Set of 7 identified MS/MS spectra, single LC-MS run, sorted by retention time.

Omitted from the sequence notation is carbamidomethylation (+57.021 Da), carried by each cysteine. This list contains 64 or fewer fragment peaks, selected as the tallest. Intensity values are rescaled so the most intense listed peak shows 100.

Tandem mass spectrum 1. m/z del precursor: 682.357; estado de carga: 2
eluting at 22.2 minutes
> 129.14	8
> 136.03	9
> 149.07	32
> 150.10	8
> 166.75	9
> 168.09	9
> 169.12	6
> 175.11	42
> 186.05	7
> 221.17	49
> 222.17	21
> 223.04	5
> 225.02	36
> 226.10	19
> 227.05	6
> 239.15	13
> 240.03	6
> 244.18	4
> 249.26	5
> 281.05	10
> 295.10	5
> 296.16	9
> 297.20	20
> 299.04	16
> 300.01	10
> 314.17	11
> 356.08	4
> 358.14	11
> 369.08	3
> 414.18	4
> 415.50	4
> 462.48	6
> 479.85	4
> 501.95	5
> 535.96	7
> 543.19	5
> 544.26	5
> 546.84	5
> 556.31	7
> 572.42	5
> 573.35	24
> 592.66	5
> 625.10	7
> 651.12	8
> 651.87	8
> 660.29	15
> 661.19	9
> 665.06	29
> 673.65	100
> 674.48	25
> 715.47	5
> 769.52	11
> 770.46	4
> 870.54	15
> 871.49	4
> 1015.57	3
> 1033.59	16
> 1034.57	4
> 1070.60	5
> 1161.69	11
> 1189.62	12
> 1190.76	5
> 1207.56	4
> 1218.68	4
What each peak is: 136.03 [imm(Y)]; 168.09 [b2-H2O]; 175.11 [y1]; 186.05 [b2]; 296.16 [b3-H2O]; 297.20 [b3-NH3]; 314.17 [b3]; 556.31 [y5-NH3]; 573.35 [y5]; 673.65 [p-H2O++]; 769.52 [y7-NH3]; 770.46 [y7-NH3 iso1]; 870.54 [y8-NH3 or b8-H2O]; 1033.59 [y9-NH3]; 1034.57 [y9-NH3 iso1]; 1161.69 [y10-NH3 or a11]; 1189.62 [b11]; 1190.76 [b11 iso1]; 1218.68 [y11-NH3]
Match: QGQYTGRPSTLR
Confidence: 90%
Elemental formula: C57H94N20O19
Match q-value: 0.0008
Protein: Phenazine biosynthesis protein PhzF (MSMEI_6598, I7GGP2)
Organism: Mycolicibacterium smegmatis

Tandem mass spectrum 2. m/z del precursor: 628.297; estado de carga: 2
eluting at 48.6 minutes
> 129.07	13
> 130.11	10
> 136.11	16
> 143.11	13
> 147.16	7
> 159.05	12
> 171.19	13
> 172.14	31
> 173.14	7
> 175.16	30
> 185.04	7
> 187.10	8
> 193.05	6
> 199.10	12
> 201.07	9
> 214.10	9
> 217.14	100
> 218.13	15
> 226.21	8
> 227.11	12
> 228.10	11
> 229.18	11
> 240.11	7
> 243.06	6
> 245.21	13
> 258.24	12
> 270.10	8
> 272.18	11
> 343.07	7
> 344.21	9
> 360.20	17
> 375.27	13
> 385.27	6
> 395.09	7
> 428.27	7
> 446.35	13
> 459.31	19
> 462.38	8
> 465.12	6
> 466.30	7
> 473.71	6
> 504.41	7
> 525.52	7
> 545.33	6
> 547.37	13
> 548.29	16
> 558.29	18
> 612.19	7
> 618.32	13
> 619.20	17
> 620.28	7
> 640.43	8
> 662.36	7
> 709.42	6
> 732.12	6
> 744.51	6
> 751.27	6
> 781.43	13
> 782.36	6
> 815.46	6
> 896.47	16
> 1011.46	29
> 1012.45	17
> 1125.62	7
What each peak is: 129.07 [y1-H2O]; 136.11 [imm(Y)]; 147.16 [y1]; 217.14 [a2]; 227.11 [b2-H2O]; 245.21 [b2]; 258.24 [y2-H2O]; 360.20 [b3]; 375.27 [y3]; 428.27 [y4-H2O]; 446.35 [y4]; 547.37 [y5]; 618.32 [y6]; 619.20 [p-H2O++]; 709.42 [b6]; 781.43 [y7]; 896.47 [y8]; 1011.46 [y9]; 1012.45 [y9 iso1]
Match: MLDDYATAVEK
Confidence: 99%
Elemental formula: C54H86N12O20S
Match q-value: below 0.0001

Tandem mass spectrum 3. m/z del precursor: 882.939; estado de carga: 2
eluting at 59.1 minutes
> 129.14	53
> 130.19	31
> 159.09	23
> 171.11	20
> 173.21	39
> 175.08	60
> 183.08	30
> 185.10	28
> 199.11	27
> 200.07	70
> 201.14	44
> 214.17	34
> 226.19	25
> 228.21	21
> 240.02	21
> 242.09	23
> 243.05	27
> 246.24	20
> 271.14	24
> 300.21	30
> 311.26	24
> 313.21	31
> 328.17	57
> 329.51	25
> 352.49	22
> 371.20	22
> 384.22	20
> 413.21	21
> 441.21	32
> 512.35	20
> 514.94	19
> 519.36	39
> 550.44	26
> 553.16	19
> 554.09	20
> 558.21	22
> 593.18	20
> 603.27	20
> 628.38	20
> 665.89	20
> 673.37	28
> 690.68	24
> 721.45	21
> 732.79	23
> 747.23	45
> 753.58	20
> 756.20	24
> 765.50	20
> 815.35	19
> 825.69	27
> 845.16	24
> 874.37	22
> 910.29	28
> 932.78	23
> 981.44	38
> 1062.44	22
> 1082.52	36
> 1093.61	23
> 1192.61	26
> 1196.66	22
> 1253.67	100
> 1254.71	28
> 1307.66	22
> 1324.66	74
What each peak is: 175.08 [y1]; 183.08 [b2-NH3]; 200.07 [b2]; 300.21 [a3]; 328.17 [b3]; 413.21 [a4]; 441.21 [b4]; 512.35 [b5]; 519.36 [y4]; 747.23 [y6]; 910.29 [y7]; 981.44 [y8]; 1082.52 [y9]; 1196.66 [y10]; 1253.67 [y11]; 1254.71 [y11 iso1]; 1324.66 [y12]
Match: AQQLAGNTAYVEALCR
Confidence: 99%
Elemental formula: C74H121N23O25S
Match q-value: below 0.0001
Protein: Cobaltochelatase, CobN subunit (cobN, A0QZ17)
Organism: Mycolicibacterium smegmatis

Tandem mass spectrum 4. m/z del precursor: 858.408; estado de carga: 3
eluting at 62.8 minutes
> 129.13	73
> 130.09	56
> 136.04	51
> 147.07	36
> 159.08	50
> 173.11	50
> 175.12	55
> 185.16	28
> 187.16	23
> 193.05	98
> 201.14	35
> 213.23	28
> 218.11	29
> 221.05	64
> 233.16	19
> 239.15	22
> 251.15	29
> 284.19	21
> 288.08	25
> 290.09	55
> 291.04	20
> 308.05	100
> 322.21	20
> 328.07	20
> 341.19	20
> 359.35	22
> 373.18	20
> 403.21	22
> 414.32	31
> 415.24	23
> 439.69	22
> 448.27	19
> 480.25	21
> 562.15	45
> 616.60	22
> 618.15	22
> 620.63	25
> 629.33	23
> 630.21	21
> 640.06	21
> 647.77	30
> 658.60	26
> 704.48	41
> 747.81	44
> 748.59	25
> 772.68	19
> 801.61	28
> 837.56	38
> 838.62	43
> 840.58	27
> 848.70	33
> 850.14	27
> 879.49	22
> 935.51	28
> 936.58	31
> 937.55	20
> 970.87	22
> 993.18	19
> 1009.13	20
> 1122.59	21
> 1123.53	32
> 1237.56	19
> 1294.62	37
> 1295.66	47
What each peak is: 175.12 [y1]; 201.14 [b2-H2O]; 403.21 [b4]; 618.15 [b13-H2O++]; 629.33 [b6-H2O]; 704.48 [b7]; 848.70 [y15++]; 935.51 [y17++]; 993.18 [b19++]
Match: FAPSIMGSSVFAGLMDEDEMLAVR
Confidence: 90%
Elemental formula: C112H177N27O36S3
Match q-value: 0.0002
Protein: N-carbamoyl-L-amino acid amidohydrolase (MSMEG_0819, A0QQN5)
Organism: Mycolicibacterium smegmatis

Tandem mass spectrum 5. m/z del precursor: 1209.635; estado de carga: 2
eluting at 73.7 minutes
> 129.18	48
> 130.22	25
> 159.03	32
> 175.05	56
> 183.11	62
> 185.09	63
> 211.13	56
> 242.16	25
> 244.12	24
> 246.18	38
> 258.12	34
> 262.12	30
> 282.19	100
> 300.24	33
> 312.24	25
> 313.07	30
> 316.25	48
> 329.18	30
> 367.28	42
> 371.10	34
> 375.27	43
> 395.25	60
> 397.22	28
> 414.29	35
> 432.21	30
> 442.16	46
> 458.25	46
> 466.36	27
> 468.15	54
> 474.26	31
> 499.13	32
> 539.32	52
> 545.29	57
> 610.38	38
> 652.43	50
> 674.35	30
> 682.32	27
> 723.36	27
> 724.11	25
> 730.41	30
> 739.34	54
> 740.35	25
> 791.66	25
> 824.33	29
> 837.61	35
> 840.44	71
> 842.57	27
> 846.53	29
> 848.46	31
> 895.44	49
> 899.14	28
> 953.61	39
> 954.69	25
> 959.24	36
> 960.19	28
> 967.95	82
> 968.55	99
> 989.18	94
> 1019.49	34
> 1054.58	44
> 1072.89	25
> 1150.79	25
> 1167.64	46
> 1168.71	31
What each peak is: 175.05 [y1]; 185.09 [b2]; 246.18 [y2]; 313.07 [b4]; 375.27 [y3]; 442.16 [b5]; 474.26 [y4]; 539.32 [b6]; 545.29 [y5]; 652.43 [b7]; 682.32 [y6]; 723.36 [b8]; 739.34 [y7]; 740.35 [y7 iso1]; 840.44 [y8]; 848.46 [y16++]; 953.61 [y9]; 954.69 [y9 iso1]; 989.18 [y19++]; 1054.58 [y10]; 1167.64 [y11]; 1168.71 [y11 iso1]
Match: IAAGEPLAIGQDDITLTGHAVEAR
Confidence: 99%
Elemental formula: C104H172N30O36
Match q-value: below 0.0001

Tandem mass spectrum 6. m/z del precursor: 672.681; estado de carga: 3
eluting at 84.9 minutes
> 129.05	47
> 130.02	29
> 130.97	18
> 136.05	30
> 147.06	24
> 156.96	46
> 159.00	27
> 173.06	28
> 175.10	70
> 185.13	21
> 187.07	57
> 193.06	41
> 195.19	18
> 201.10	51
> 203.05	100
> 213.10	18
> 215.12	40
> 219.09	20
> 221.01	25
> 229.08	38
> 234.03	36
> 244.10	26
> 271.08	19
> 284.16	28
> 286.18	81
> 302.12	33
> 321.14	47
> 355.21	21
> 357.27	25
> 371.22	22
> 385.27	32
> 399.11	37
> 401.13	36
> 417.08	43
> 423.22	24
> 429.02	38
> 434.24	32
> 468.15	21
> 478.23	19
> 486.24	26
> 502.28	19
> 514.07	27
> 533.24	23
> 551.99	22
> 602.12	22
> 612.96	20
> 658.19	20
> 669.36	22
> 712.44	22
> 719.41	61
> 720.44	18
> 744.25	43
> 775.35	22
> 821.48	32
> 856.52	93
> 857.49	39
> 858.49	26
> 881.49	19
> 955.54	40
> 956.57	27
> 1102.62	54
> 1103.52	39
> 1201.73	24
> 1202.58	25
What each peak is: 129.05 [y1-H2O]; 147.06 [y1]; 175.10 [a2]; 185.13 [b2-H2O]; 203.05 [b2]; 234.03 [y2]; 284.16 [b3-H2O]; 302.12 [b3]; 321.14 [y3]; 399.11 [b4-H2O]; 417.08 [b4]; 434.24 [y4]; 478.23 [y9++]; 502.28 [a5]; 533.24 [y5]; 551.99 [y10++]; 658.19 [y12++]; 719.41 [y7]; 720.44 [y7 iso1]; 744.25 [y14++]; 856.52 [y8]; 857.49 [y8 iso1]; 955.54 [y9]; 956.57 [y9 iso1]; 1102.62 [y10]; 1103.52 [y10 iso1]; 1201.73 [y11]
Match: SDVDLGDIVFVHGEVISSK
Confidence: 99%
Elemental formula: C89H142N22O31
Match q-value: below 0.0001

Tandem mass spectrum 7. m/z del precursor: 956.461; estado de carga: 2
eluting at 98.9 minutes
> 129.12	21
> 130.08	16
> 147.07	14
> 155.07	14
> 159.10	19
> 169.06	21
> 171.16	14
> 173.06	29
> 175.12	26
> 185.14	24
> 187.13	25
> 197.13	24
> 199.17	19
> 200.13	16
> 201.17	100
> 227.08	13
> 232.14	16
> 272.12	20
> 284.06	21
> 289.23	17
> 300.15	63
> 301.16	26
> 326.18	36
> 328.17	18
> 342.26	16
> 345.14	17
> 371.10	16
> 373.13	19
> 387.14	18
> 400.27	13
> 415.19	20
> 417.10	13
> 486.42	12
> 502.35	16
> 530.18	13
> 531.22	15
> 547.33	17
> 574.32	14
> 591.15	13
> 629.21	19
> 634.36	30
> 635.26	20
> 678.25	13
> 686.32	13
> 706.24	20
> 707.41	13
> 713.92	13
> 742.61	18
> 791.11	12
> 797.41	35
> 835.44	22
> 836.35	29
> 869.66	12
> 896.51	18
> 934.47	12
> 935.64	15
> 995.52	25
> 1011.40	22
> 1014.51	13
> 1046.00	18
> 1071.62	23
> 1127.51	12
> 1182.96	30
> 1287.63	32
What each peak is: 159.10 [a2]; 169.06 [b2-H2O]; 175.12 [y1]; 187.13 [b2]; 232.14 [y2]; 272.12 [a3]; 300.15 [b3]; 345.14 [y3-H2O]; 547.33 [y5]; 634.36 [y6]; 797.41 [y7]; 896.51 [y8]; 1011.40 [y9]; 1287.63 [y11]
Match: EGLPVEYLDVYSPSMGR
Confidence: 99%
Elemental formula: C85H130N20O28S
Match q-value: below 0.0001
Protein: Secreted antigen 85-A FbpA (fbpA, I7GAR2)
Organism: Mycolicibacterium smegmatis

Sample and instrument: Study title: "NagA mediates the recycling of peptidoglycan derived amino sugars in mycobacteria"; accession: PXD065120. Sampled organism(s): Mycolicibacterium smegmatis. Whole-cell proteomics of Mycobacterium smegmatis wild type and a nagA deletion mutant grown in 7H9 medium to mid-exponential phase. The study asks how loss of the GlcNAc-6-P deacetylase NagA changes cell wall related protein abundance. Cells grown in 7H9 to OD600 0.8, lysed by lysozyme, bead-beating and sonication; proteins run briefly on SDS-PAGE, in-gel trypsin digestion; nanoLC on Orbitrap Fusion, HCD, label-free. Sample details: material: whole cells; medium: Middlebrook 7H9; time: mid-exponential phase (OD600 0.8); genotype: nagA deletion mutant. The proteins underwent trypsin digestion. The data come from Orbitrap Fusion. Low-resolution MS/MS; allow 0.5 m/z on fragment masses.